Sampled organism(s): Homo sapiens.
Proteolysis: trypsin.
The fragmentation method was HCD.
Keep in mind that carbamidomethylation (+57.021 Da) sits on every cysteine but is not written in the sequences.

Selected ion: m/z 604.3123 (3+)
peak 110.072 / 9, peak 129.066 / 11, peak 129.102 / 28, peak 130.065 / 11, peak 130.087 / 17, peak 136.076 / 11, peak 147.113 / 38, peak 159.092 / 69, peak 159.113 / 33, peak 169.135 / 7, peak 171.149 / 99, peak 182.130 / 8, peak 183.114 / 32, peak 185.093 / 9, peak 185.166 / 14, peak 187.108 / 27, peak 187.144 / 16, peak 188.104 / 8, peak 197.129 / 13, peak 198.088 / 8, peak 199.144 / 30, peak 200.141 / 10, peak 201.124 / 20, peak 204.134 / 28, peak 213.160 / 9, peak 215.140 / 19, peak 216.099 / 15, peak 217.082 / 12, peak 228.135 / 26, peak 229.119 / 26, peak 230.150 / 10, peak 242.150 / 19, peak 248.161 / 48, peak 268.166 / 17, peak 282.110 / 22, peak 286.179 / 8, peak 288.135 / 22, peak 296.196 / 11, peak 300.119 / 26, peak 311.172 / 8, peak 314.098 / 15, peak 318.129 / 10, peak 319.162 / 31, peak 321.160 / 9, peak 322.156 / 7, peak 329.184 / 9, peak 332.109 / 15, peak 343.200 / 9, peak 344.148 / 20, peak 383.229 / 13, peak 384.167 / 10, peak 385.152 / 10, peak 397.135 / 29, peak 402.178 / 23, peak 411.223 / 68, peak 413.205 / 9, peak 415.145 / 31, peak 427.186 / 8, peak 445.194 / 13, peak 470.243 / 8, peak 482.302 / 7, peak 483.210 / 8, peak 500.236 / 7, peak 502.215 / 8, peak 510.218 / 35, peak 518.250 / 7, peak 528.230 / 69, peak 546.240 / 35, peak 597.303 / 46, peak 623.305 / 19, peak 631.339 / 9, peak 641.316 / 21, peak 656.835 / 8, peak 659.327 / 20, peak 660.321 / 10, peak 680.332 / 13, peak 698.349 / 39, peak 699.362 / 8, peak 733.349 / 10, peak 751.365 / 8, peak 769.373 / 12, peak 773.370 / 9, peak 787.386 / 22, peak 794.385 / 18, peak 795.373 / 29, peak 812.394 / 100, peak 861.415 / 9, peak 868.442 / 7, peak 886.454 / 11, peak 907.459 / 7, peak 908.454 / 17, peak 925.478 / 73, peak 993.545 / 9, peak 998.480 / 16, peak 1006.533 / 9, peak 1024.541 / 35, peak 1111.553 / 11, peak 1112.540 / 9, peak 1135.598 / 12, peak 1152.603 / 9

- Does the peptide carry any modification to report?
  Yes. On the peptide: deamidation on N2.

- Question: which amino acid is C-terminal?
  K = lysine.

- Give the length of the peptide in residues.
  A total of 15 residues.

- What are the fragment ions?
  147.113  y_1 +K
248.161  y_2 +T
411.223  y_3 +Y
597.303  y_4 +W
698.349  y_5 +T
812.394  y_6 +N
925.478  y_7 +L
1024.541  y_8 +V
1152.603  y_9 +Q
229.119  b_2 +LN(deam)
344.148  b_3 +D
445.194  b_4 +T
546.240  b_5 +T
659.327  b_6 +L
787.386  b_7 +Q
886.454  b_8 +V
129.102  y_1-18
130.087  y_1-17
230.150  y_2-18
680.332  y_5-18
794.385  y_6-18
795.373  y_6-17
907.459  y_7-18
908.454  y_7-17
1006.533  y_8-18
427.186  b_4-18
528.230  b_5-18
641.316  b_6-18
769.373  b_7-18
868.442  b_8-18
201.124  a_2
185.166  int. VL-28
187.144  int. TL-28
188.104  int. NT-28
197.129  int. TL-18
198.088  int. NT-18
200.141  int. QV-28
213.160  int. VL
215.140  int. TL
216.099  int. NT
217.082  int. DT
228.135  int. QV
242.150  int. LQ
288.135  int. TW
300.119  int. DTT-18
311.172  int. LNT-18
314.098  int. N(deam)DT-18
318.129  int. DTT
329.184  int. LNT
332.109  int. N(deam)DT
343.200  int. TLQ
384.167  int. NTW-18
402.178  int. NTW
136.076  imm(Y)
159.092  imm(W)

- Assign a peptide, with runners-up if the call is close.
  LN(deam)DTTLQVLNTWYTK, probability 0.95

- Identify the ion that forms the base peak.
  The peak at m/z 812.394 is assigned to y_6, which represents the last 6 residues (NTWYTK), charge 1+.

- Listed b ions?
  b2, b3, b4, b5, b6, b7 and b8.

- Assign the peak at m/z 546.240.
  m/z 546.240 = b_5; the first 5 residues (LNDTT), charge 1+.

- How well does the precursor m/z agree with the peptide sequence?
  The m/z calculates to 604.3122, so the error is +0.1 ppm.